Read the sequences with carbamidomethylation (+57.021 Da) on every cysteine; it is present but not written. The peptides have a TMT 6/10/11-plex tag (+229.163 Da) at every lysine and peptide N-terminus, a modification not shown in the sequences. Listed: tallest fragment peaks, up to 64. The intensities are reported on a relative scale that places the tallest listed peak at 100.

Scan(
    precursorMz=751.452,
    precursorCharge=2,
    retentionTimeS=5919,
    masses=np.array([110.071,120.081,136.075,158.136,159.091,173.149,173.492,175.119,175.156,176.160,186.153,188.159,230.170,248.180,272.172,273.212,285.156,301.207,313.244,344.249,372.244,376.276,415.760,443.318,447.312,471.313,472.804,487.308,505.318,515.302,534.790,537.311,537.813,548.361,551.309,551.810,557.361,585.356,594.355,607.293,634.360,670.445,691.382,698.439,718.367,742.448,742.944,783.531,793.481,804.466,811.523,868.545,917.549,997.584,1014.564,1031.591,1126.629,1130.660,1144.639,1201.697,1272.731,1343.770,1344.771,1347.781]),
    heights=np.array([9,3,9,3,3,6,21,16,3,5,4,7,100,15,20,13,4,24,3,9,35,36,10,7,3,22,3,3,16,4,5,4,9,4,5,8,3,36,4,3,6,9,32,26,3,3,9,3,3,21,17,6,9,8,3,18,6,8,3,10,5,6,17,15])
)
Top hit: AAVNLLGEEK
Estimated confidence: 99%
Next best: none in contention
PTMs: only the fixed ones; Monoisotopic mass: 1500.8917 Da; Bond coverage: 9 of 9
Labelled peaks: intact tag = 230.170, a1 = 273.212, internal-AVN = 285.156, b1 = 301.207, a2 = 344.249, b2 = 372.244, y1 = 376.276, a3 = 443.318, b3 = 471.313, y2-H2O = 487.308, y2 = 505.318, a4 = 557.361, b4 = 585.356, y3 = 634.360, a5 = 670.445, y4 = 691.382, b5 = 698.439, p-H2O++ = 742.448, p-NH3++ = 742.944, a6 = 783.531, y5 = 804.466, b6 = 811.523, b7 = 868.545, y6 = 917.549, b8 = 997.584, y7-NH3 = 1014.564, y7 = 1031.591, b9 = 1126.629, y8 = 1130.660, y9 = 1201.697

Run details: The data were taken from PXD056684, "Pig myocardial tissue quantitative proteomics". Organism of origin: Sus scrofa domesticus. The sample: strain: Large White; material: myocardial tissue. Proteins were subjected to digestion with trypsin. Instrument = Orbitrap Fusion; fragmentation = HCD.